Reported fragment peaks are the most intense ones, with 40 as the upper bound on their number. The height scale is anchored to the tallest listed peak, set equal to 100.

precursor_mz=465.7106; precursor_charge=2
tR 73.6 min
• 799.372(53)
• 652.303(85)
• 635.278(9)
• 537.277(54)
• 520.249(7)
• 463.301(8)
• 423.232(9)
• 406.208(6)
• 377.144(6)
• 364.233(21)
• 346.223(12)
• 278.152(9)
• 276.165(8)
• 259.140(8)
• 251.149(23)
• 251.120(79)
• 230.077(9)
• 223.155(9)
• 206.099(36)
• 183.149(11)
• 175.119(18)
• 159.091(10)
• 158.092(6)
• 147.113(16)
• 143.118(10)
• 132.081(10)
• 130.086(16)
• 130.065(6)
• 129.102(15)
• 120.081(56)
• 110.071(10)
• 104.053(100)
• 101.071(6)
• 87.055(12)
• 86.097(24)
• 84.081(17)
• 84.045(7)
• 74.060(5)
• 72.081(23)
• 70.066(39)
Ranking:
1. MFDNFTR (prob. 0.99)
Mods: none
Molecular formula: C41H59N11O12S
Error: +0.1 ppm
Bonds covered: 6 of 6
Source protein: CRYAB (MEDL_63267, A0A8S3VBZ7)
Location: 60-66
Taxon: Mytilus edulis
Measured neutral mass: 929.407 Da
Order not fixed by the main ion series: none
Peak annotations:
• 799.372(53) <y6>
• 652.303(85) <y5>
• 635.278(9) <y5-NH3>
• 537.277(54) <y4>
• 520.249(7) <y4-NH3>
• 463.301(8) <?>
• 423.232(9) <y3>
• 406.208(6) <y3-NH3>
• 377.144(6) <internal FDN>
• 364.233(21) <?>
• 346.223(12) <?>
• 278.152(9) <?>
• 276.165(8) <y2>
• 259.140(8) <y2-NH3>
• 251.149(23) <?>
• 251.120(79) <a2>
• 230.077(9) <internal DN>
• 223.155(9) <?>
• 206.099(36) <?>
• 183.149(11) <?>
• 175.119(18) <y1>
• 159.091(10) <?>
• 158.092(6) <y1-NH3>
• 147.113(16) <?>
• 143.118(10) <?>
• 132.081(10) <?>
• 130.086(16) <?>
• 130.065(6) <?>
• 129.102(15) <?>
• 120.081(56) <imm. F>
• 110.071(10) <?>
• 104.053(100) <imm. M>
• 101.071(6) <?>
• 87.055(12) <imm. N>
• 86.097(24) <?>
• 84.081(17) <?>
• 84.045(7) <?>
• 74.060(5) <imm. T>
• 72.081(23) <?>
• 70.066(39) <?>

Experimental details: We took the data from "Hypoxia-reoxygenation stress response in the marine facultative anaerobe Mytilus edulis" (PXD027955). The sample material stems from Mytilus edulis. The study tests how isolated mitochondria of the blue mussel respond to acute hypoxia-reoxygenation stress (10 min anoxia then 15 min reoxygenation) compared with normoxic controls. Enriched mitochondrial phosphoproteins were analysed by label-free LC-MS/MS in five biological replicates per condition. Recorded for this sample: material: digestive gland mitochondria; extract: phosphoprotein enrichment; treatment: hypoxia-reoxygenation (10 min anoxia, 15 min reoxygenation). Enzyme used for proteolysis: trypsin. Spectra were acquired on Q Exactive.